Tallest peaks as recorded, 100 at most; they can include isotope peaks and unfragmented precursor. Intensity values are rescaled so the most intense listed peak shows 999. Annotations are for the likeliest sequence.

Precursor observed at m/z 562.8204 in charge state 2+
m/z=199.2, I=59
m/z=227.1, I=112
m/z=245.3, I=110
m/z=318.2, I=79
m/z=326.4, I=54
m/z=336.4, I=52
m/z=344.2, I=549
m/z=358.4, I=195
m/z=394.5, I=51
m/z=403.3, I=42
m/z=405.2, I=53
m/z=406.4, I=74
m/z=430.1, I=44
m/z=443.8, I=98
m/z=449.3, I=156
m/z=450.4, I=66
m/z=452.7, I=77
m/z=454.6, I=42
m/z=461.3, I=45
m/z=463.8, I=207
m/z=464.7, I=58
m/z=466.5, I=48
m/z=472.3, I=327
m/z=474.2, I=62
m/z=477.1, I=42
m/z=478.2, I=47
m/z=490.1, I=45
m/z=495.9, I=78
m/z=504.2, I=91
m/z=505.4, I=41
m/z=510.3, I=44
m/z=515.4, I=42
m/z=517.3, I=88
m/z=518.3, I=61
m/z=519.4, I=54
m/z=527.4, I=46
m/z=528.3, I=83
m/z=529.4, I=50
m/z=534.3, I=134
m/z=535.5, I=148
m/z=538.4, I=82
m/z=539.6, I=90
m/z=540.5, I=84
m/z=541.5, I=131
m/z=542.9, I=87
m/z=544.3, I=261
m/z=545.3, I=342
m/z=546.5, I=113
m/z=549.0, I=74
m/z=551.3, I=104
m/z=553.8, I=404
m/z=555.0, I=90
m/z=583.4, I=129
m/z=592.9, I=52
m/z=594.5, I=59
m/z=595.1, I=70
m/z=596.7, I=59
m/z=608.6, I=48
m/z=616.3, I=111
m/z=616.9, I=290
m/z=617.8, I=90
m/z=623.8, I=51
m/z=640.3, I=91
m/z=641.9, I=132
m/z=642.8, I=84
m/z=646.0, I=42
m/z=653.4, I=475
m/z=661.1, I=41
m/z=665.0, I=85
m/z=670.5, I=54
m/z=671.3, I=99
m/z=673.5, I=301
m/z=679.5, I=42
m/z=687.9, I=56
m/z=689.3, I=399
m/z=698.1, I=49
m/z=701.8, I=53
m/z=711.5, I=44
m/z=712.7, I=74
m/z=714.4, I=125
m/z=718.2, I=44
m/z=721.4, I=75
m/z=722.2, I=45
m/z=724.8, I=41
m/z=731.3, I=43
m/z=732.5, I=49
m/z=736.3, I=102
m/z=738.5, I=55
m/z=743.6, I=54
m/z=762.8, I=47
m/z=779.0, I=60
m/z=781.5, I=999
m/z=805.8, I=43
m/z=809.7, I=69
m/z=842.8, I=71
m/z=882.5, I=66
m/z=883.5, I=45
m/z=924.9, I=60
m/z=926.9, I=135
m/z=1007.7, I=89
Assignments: none
Possible peptides: no peptide assigned
Precursor neutral mass: 1123.626 Da

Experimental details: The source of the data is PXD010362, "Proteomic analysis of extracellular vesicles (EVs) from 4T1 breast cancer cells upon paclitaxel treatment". Sample: Mus musculus. Recorded for this sample: strain: 4T1; material: extracellular vesicles; treatment: paclitaxel; time: 72 h; medium: EV-depleted medium with 5% FBS. The instrument was LTQ Orbitrap Elite. Low-resolution MS/MS; allow 0.5 m/z on fragment masses.